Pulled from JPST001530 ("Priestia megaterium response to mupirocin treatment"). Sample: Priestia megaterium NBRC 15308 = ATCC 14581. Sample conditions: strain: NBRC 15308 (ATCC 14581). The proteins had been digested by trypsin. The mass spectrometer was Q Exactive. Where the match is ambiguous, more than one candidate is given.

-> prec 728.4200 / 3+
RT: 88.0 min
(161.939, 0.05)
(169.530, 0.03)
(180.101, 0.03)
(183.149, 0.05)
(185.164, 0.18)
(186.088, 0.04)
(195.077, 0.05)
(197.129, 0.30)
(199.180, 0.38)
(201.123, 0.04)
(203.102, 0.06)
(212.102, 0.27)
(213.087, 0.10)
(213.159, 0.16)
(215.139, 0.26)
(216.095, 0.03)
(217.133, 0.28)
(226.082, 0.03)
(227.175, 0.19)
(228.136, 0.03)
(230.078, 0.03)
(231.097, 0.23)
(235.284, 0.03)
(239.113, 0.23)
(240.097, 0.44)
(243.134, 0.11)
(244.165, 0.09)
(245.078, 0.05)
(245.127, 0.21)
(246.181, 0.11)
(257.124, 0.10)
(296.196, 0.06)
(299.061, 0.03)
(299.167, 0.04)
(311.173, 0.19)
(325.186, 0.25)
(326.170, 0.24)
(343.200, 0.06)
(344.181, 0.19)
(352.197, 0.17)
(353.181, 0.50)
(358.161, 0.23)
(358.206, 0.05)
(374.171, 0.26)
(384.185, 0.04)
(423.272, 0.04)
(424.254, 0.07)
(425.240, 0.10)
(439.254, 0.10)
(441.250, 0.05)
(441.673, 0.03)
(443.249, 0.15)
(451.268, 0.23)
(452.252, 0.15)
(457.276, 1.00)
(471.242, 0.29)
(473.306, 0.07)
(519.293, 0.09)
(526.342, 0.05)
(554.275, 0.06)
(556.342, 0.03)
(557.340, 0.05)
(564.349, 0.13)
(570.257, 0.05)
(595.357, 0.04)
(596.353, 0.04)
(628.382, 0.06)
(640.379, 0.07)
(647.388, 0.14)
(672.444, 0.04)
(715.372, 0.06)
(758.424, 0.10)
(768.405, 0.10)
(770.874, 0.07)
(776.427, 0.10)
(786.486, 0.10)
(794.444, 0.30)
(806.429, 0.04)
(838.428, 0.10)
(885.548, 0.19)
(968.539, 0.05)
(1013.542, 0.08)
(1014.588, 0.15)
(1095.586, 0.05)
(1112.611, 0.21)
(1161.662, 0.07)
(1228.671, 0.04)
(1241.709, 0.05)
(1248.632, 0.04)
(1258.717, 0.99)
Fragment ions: b2-H2O (239.113); b2-NH3 (240.097); y2 (246.181); b2 (257.124); ITE-H2O internal (326.170); ITE internal (344.181); b3-H2O (352.197); b3-NH3 (353.181); PFE internal (374.171); VITE internal (443.249); b4-H2O (451.268); b4-NH3 (452.252); y4 (473.306); b5-H2O (564.349); y6 (672.444); PFEVNK internal (715.372); y7 (786.486); b7-H2O (794.444); y8 (885.548); y9 (1014.588); y10 (1161.662); y11-NH3 (1241.709); y11 (1258.717)
Proposed peptide: QQIVITEIPFEVNKANLVK
Match confidence: 99%
Chemical formula: C100H167N25O29 | Calculated mass: 2182.2362 Da | Mass error: +0.9 ppm | Explained intensity: 39% | Backbone bonds with an ion: 9 of 18 | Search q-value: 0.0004 | Taxon: Priestia megaterium | Measured neutral mass: 2182.238 Da | Residues whose order the peaks leave open: I3-I8, K14-A15, N16-L17, V18-K19